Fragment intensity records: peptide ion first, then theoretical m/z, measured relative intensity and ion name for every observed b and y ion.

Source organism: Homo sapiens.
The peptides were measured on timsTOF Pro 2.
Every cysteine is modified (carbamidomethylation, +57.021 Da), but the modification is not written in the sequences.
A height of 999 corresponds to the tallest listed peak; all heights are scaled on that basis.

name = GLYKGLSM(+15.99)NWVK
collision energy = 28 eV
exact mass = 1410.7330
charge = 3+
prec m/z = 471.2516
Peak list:
[316.692, 822] b6++, [390.689, 445] y6++, [462.271, 999] b4+, [519.293, 440] b5+,
[632.377, 999] b6+, [780.371, 831] y6+, [893.455, 327] y7+, [950.476, 663] y8+

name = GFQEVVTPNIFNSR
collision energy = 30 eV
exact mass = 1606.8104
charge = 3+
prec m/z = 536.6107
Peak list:
[333.156, 700] b3+, [376.194, 574] y3+, [424.225, 261] y7++, [462.198, 579] b4+,
[474.749, 607] y8++, [523.262, 583] y4+, [524.283, 308] y9++, [561.267, 360] b5+,
[636.346, 593] y5+, [750.389, 630] y6+, [761.383, 201] b7+, [847.442, 999] y7+,
[948.490, 560] y8+

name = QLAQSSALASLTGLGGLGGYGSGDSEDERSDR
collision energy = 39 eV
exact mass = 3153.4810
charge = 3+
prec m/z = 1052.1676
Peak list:
[313.187, 549] b3+, [441.246, 506] b4+, [528.278, 369] b5+, [993.423, 832] y8+,
[1070.584, 600] b11+, [1235.078, 609] y25++, [1357.629, 999] y28++, [1457.177, 755] y30++

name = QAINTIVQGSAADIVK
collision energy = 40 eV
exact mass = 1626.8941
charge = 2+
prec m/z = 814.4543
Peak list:
[246.181, 286] y2+, [313.187, 707] b3+, [359.265, 385] y3+, [427.230, 427] b4+,
[474.292, 310] y4+, [528.278, 418] b5+, [545.329, 229] y5+, [616.366, 421] y6+,
[641.362, 280] b6+, [703.398, 319] y7+, [740.430, 307] b7+, [760.420, 641] y8+,
[868.489, 232] b8+, [888.479, 286] y9+, [987.547, 999] y10+, [1100.631, 247] y11+,
[1201.679, 358] y12+, [1315.722, 316] y13+, [1382.727, 196] b14+

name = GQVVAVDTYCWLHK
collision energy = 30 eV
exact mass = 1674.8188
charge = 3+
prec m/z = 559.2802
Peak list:
[284.172, 971] y2+, [384.224, 738] b4+, [397.256, 915] y3+, [453.718, 999] y6++,
[504.242, 560] y7++, [611.290, 556] y9++, [646.808, 873] y10++, [696.342, 817] y11++,
[743.366, 630] y5+, [765.364, 462] b13++, [1122.504, 401] y8+, [1221.572, 415] y9+,
[1292.609, 173] y10+

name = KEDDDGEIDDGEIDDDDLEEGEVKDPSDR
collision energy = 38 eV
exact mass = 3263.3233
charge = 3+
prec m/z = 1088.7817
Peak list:
[789.290, 879] b7+, [816.421, 680] y7+, [1002.887, 999] b18++, [1017.401, 431] b9+,
[1546.603, 740] b14+

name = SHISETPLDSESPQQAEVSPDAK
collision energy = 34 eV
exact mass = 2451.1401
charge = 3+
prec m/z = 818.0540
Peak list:
[338.182, 350] b3+, [376.682, 408] b7++, [425.214, 323] b4+, [430.230, 370] y4+,
[472.738, 426] y9++, [490.738, 398] b9++, [517.262, 370] y5+, [534.254, 303] b10++,
[554.257, 270] b5+, [585.293, 999] y11++, [598.775, 353] b11++, [616.330, 105] y6+,
[628.810, 839] y12++, [642.291, 426] b12++, [655.305, 929] b6+, [693.331, 406] y13++,
[745.373, 503] y7+, [752.357, 233] b7+, [754.847, 273] b14++, [816.410, 666] y8+,
[818.876, 866] b15++, [854.395, 320] b16++, [865.441, 50] b8+, [899.429, 413] y17++,
[918.916, 368] b17++, [944.468, 185] y9+, [949.953, 123] y18++, [968.450, 305] b18++,
[980.468, 188] b9+, [1011.966, 228] b19++, [1067.500, 235] b10+, [1072.527, 155] y10+,
[1153.525, 346] b22++, [1169.580, 195] y11+, [1196.543, 293] b11+, [1256.612, 265] y12+,
[1283.575, 350] b12+, [1472.686, 283] y14+

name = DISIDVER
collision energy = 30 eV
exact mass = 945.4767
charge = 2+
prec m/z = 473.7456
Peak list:
[316.150, 999] b3+, [403.230, 552] y3+, [518.257, 639] y4+, [544.261, 721] b5+,
[631.341, 598] y5+, [718.373, 620] y6+

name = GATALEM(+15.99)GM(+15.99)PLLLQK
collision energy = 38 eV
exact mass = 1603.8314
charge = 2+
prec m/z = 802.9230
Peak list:
[275.171, 761] y2+, [301.151, 635] b4+, [388.255, 999] y3+, [414.235, 549] b5+,
[501.340, 423] y4+, [543.277, 337] b6+, [614.424, 728] y5+, [690.313, 688] b7+,
[711.476, 635] y6+, [747.334, 129] b8+, [858.512, 642] y7+, [894.370, 192] b9+,
[915.533, 199] y8+, [1062.569, 413] y9+, [1191.611, 301] y10+, [1217.590, 288] b12+,
[1304.695, 251] y11+, [1330.675, 185] b13+, [1375.732, 248] y12+, [1458.733, 192] b14+

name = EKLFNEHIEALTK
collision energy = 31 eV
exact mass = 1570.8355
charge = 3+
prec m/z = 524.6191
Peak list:
[248.160, 720] y2+, [361.245, 536] y3+, [371.229, 846] b3+, [470.759, 590] y8++,
[518.297, 621] b4+, [527.780, 720] y9++, [561.324, 653] y5+, [570.788, 612] b9++,
[601.314, 963] y10++, [606.306, 756] b10++, [632.340, 329] b5+, [657.856, 999] y11++,
[662.848, 765] b11++, [674.408, 508] y6+, [761.383, 508] b6+, [811.467, 324] y7+,
[940.510, 508] y8+, [1054.553, 472] y9+, [1324.690, 643] b11+

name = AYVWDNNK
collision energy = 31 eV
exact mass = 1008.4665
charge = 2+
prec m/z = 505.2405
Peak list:
[235.108, 123] b2+, [261.156, 132] y2+, [375.199, 96] y3+, [490.226, 461] y4+,
[520.255, 75] b4+, [676.305, 999] y5+, [775.373, 374] y6+, [938.437, 60] y7+